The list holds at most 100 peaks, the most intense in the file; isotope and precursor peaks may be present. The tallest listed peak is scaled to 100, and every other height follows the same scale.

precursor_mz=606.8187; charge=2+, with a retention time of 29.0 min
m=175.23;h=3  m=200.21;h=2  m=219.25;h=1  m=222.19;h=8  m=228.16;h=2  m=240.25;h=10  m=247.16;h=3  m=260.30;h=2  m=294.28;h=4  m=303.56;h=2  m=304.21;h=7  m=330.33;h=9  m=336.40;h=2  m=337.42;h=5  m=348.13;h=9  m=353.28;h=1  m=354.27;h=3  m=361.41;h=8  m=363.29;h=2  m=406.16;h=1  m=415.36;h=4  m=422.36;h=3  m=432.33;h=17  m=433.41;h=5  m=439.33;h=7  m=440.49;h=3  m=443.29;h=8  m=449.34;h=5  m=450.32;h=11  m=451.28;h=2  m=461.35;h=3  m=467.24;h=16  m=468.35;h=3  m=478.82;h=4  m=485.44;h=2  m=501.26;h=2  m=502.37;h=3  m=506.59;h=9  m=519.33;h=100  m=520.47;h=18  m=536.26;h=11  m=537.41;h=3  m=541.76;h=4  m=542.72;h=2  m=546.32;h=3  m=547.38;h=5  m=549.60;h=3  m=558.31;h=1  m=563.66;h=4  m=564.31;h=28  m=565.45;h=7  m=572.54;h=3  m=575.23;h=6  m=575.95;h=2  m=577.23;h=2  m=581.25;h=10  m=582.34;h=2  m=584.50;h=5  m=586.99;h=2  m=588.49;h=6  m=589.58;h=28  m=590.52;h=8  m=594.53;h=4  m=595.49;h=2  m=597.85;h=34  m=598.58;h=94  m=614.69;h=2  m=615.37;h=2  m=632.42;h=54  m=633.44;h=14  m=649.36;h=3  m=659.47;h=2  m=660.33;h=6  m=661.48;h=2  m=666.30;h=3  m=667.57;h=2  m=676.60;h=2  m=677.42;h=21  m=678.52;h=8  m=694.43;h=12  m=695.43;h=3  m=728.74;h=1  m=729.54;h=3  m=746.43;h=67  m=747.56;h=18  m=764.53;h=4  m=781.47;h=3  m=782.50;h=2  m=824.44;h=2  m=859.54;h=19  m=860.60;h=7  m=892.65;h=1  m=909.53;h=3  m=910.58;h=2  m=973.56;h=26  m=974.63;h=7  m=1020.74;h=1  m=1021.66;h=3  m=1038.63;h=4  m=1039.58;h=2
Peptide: [Gln->pyro-Glu]-QKNLNLSQER 0.99
Modified residues: cyclisation to pyroglutamate on the N-terminus
Elemental formula: C50H85N17O18
Share of listed intensity explained: 64%
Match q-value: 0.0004
Measured neutral mass: 1211.623 Da
Order taken from the database: Q1-K2
Ions assigned: y1 = 175.23, b2-H2O = 222.19, b2 = 240.25, y2 = 304.21, b3 = 354.27, y3 = 432.33, y3 isotope = 433.41, a4 = 439.33, b4-H2O = 449.34, b4-NH3 = 450.32, b4-NH3 isotope = 451.28, b4 = 467.24, b4 isotope = 468.35, y4-H2O = 501.26, y4-NH3 = 502.37, y4 = 519.33, y4 isotope = 520.47, b5-NH3 = 564.31, b5-NH3 isotope = 565.45, b5 = 581.25, b5 isotope = 582.34, precursor-H2O(2+) = 597.85, y5 = 632.42, y5 isotope = 633.44, b6-NH3 = 677.42, b6-NH3 isotope = 678.52, b6 = 694.43, b6 isotope = 695.43, y6 = 746.43, y6 isotope = 747.56, b7-NH3 = 764.53, b7 = 781.47, b7 isotope = 782.50, y7 = 859.54, y7 isotope = 860.60, b8 = 909.53, b8 isotope = 910.58, y8 = 973.56, y8 isotope = 974.63, b9 = 1038.63, b9 isotope = 1039.58

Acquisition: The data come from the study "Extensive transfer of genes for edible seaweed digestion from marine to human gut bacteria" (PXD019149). The sample under study is from Bacteroides thetaiotaomicron. Sample details: strain: 3731. Enzymatic digestion was performed using trypsin. The measurements used LTQ Orbitrap Classic as the mass spectrometer and CID for fragmentation. Fragments were measured at unit resolution, so match them within 0.5 m/z.